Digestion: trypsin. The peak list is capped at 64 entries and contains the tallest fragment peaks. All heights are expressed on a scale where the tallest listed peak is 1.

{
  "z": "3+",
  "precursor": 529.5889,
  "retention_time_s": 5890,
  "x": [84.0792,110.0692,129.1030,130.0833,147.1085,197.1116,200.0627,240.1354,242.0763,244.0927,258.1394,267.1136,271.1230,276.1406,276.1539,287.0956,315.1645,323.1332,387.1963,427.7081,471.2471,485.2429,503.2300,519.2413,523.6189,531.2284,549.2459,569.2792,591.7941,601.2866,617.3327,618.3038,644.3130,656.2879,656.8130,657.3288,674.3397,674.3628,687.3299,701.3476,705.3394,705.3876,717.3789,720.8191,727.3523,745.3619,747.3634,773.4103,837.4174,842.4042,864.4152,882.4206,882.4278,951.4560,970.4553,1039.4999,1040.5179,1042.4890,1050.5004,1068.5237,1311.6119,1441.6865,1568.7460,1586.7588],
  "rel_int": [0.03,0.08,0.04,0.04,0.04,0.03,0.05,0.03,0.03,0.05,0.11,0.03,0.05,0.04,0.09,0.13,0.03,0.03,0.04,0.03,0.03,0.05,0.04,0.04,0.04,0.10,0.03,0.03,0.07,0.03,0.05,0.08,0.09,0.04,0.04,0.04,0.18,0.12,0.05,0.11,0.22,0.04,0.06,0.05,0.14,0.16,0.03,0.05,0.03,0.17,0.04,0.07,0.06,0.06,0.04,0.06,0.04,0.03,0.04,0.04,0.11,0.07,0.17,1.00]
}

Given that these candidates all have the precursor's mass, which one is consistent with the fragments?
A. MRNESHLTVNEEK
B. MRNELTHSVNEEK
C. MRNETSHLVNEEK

B.

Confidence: near certain
Ion assignments: 276.1539 [y2+], 519.2413 [y4+], 618.3038 [y5+], 705.3394 [y6+], 842.4042 [y7+], 531.2284 [b4+], 644.3130 [b5+], 745.3619 [b6+], 882.4278 [b7+], 1068.5237 [b9+], 591.7941 [b10++], 1311.6119 [b11+], 720.8191 [b12++], 129.1030 [y1-H2O+], 601.2866 [y5-NH3+], 687.3299 [y6-H2O+], 1039.4999 [y9-NH3+], 271.1230 [b2-NH3+], 727.3523 [b6-H2O+], 864.4152 [b7-H2O+], 951.4560 [b8-H2O+], 1050.5004 [b9-H2O+], 1586.7588 [precursor+], 84.0792 [imm. K-NH3], 110.0692 [imm. H]